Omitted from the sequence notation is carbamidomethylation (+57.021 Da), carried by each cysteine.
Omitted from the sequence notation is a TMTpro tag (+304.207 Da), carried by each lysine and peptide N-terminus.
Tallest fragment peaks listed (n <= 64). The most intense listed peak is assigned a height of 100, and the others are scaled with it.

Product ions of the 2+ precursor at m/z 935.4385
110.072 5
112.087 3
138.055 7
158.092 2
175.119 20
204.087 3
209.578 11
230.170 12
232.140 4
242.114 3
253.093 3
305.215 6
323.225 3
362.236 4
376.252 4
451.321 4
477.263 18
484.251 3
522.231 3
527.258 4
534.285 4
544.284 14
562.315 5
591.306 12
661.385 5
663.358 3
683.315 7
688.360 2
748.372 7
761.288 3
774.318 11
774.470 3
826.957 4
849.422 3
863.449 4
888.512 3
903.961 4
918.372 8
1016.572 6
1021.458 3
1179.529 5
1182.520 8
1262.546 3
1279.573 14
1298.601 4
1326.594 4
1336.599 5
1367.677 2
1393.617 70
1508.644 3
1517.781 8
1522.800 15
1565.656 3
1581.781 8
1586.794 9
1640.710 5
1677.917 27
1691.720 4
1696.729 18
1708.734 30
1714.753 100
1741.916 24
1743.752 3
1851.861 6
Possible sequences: none found
Observed mass: 1868.862 Da

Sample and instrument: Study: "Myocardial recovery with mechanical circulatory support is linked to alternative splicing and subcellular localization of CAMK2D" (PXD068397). Biological source: Homo sapiens. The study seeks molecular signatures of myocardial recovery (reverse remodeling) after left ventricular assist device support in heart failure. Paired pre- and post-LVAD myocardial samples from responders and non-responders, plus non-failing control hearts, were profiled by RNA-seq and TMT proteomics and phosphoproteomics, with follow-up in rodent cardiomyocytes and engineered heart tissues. Protein digestion was performed with trypsin. The spectra were recorded on Q Exactive HF-X. Fragment m/z values are singly charged equivalents where a charge could be assigned, and as recorded otherwise.